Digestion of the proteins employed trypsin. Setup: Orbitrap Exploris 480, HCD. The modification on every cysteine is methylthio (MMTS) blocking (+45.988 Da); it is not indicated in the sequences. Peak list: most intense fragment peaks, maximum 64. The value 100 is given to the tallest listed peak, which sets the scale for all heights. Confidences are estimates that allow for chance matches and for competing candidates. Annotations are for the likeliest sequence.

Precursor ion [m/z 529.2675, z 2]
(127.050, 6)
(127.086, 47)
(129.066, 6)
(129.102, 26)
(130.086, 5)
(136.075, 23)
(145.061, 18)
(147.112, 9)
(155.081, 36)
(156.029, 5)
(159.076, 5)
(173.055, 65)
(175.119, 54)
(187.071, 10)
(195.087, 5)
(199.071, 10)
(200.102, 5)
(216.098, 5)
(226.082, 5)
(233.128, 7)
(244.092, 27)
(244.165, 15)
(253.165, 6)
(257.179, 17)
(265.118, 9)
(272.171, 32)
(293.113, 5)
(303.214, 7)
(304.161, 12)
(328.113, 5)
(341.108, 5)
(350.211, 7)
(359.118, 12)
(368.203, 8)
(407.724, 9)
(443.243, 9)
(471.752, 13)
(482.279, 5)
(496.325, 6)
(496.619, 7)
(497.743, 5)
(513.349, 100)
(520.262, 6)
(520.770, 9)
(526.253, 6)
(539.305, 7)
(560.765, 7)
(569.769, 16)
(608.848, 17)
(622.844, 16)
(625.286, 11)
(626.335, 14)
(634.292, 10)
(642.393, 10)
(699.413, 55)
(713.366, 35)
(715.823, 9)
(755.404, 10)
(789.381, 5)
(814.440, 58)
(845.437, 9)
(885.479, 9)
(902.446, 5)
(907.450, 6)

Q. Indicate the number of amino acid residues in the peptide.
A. It has 10 residues.

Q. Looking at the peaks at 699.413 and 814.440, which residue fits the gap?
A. Peak-to-peak difference 115.027; matches aspartate (D), residue mass 115.027.

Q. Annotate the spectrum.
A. 175.119: y1 +R | 303.214: y2 +K | 513.349: y4 +PI | 642.393: y5 +E | 699.413: y6 +G | 350.211: y6 2+ | 814.440: y7 +D | 407.724: y7 2+ | 885.479: y8 +A | 443.243: y8 2+ | 471.752: y9 2+ +G | 173.055: b2 +DG | 244.092: b3 +A | 359.118: b4 +D | 496.325: y4-NH3 | 226.082: b3-H2O | 341.108: b4-H2O | 145.061: a2 | 216.098: a3 | 520.262: p-H2O 2+ | 129.066: int(GA) | 159.076: int(AD-CO) | 187.071: int(AD)

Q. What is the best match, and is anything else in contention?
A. DGADGEPIKR 99%
Probably co-isolated: GPYESGSGHSSGLGHR (3+), giving 155.081: b2 | 482.279: y4 | 539.305: y5 | 626.335: y6 | 713.366: y7 | 907.450: y9